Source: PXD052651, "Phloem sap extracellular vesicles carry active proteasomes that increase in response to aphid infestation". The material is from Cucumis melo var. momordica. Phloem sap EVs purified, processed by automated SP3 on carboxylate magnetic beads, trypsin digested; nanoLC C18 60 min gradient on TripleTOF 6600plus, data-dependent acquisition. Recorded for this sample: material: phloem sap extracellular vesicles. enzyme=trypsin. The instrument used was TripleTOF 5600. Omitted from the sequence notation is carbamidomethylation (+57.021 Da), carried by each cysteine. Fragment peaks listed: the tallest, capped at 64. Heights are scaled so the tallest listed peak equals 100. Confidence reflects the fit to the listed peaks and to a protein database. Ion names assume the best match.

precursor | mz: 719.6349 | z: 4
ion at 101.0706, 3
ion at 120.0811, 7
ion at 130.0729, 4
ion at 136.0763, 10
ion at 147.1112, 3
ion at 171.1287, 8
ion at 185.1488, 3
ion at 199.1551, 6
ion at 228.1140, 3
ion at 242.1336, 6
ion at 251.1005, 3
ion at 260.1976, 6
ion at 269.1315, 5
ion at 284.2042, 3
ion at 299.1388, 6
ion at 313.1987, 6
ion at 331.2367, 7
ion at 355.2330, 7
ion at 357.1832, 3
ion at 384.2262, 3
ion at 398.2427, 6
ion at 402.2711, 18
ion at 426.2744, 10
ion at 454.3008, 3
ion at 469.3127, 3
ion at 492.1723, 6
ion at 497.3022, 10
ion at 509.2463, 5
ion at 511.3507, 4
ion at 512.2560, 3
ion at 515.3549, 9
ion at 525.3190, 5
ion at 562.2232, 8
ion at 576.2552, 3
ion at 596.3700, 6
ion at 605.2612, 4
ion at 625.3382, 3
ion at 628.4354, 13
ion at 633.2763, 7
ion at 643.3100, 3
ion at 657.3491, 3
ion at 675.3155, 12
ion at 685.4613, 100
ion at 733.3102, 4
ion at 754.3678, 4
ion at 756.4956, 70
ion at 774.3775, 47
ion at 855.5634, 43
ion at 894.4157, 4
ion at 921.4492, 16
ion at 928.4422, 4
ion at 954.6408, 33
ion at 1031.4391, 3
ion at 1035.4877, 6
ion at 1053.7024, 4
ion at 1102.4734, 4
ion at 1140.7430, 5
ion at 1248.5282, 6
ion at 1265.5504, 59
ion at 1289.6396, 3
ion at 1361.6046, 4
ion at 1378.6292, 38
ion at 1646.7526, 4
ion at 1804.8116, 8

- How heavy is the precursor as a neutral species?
  Mass (neutral) 2874.510 Da, computed as (m/z − 1.00728) × 4.

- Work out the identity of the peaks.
  y1 +K 147.1112 | y2 +L 260.1976 | y3 +A 331.2367 | y4 +A 402.2711 | y5 +L 515.3549 | y6 +L 628.4354 | y7 +G 685.4613 | y8 +A 756.4956 | y9 +V 855.5634 | y10 +V 954.6408 | y11 +V 1053.7024 | y12 +S 1140.7430 | b2 +YS 251.1005 | b5 +SSH 562.2232 | b6 +L 675.3155 | b7 +V 774.3775 | b8 +F 921.4492 | b9 +N 1035.4877 | b11 +DD 1265.5504 | b11++ 633.2763 | b12 +I 1378.6292 | y10-NH3++ 469.3127 | b9-H2O++ 509.2463 | b11-NH3 1248.5282 | b12-NH3 1361.6046 | b15-H2O 1646.7526 | b17-H2O 1804.8116 | int AGLL 355.2330 | int FNDD 492.1723 | imm. Q 101.0706 | imm. F 120.0811 | imm. Y 136.0763

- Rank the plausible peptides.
  1) YSSSHLVFNDDIQGTASVVVAGLLAALK	99%

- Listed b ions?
  b2, b5, b6, b7, b8, b9, b11 and b12.

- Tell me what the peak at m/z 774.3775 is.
  The peak at m/z 774.3775 belongs to b7, i.e. the first 7 residues (YSSSHLV), charge 1+.

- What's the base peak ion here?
  Peak at m/z 685.4613, assigned y7: the last 7 residues (GLLAALK), charge 1+.